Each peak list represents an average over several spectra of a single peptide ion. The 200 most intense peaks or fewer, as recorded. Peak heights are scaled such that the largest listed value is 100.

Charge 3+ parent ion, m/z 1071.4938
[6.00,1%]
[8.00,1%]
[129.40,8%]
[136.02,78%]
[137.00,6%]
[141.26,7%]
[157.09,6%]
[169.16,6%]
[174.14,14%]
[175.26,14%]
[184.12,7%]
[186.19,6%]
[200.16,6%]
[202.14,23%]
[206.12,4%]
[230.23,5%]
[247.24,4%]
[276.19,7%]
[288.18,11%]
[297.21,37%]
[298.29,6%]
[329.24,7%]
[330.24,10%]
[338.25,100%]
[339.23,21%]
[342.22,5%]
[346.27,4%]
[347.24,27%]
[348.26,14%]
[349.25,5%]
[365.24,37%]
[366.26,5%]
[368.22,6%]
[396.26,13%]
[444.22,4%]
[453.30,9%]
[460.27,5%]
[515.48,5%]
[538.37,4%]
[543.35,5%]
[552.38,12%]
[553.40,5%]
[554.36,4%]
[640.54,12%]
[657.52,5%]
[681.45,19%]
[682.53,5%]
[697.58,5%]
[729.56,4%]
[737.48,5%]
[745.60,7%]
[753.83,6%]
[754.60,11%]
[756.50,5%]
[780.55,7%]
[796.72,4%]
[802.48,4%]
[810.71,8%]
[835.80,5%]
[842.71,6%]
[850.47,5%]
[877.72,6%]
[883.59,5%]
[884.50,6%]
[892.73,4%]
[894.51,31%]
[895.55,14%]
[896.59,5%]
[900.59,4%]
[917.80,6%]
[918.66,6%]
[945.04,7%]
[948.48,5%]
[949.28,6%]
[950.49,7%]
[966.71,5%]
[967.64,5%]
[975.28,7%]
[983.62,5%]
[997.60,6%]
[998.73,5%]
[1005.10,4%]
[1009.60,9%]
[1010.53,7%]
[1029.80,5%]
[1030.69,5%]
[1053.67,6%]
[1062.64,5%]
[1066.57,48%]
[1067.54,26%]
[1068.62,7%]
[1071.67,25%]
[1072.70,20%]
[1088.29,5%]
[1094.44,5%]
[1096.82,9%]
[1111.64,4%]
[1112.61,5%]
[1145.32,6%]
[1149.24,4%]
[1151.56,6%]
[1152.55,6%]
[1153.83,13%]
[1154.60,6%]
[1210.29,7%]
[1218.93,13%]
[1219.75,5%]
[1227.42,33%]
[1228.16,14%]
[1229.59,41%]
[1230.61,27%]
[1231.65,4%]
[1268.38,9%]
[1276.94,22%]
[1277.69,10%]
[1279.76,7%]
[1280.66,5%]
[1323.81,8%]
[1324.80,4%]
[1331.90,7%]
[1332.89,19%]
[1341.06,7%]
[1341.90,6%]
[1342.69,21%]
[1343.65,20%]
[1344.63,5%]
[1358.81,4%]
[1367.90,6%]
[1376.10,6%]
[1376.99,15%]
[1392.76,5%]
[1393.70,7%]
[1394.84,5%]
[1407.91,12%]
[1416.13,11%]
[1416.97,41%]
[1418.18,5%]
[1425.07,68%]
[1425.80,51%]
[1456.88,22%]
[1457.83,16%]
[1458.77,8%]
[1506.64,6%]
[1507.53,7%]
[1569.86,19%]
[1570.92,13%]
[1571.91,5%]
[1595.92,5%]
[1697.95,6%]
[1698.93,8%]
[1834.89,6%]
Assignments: y1 +R (175.26) | y2 +Y (338.25) | y3 +D (453.30) | y4 +V (552.38) | y5 +E (681.45) | y6 +V (780.55) | y7 +N (894.51) | y8 +D (1009.60) | y9 +G (1066.57) | y10 +Y (1229.59) | y11 +L (1342.69) | y12 +N (1456.88) | y13 +L (1569.86) | y14 +Q (1697.95) | y15 +H (1834.89) | y18^2 +NEN (1096.82) | y19^2 +N (1153.83) | y20^2 +F (1227.42) | y21^2 +V (1276.94) | y24^2 +PAQ (1425.07) | b2 +NS (202.14) | b3 +Y (365.24) | b2-H2O (184.12) | b3-H2O (347.24) | b4-H2O (444.22) | a2 (174.14) | imm Y (136.02) | b3 isotope (366.26) | y4 isotope (553.40) | y5 isotope (682.53) | y7 isotope (895.55) | y8 isotope (1010.53) | y9 isotope (1067.54) | y10 isotope (1230.61) | y11 isotope (1343.65) | y12 isotope (1457.83) | y13 isotope (1570.92)
Best match: NSYPAQVFNNENHQLNLYGDNVEVDYR
Estimated probability: 0.99
Not ruled out: none
Molecular formula: C140H202N40O48
Calculated monoisotopic mass: 3211.4595 Da
Intensity explained: 49%
Order not shown by the fragments: N1-S2, P4-Q6, N10-N12

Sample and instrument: The biological material was derived from Zea mays. The technique used to fragment the peptides was HCD. Low-resolution MS/MS; allow 0.5 m/z on fragment masses.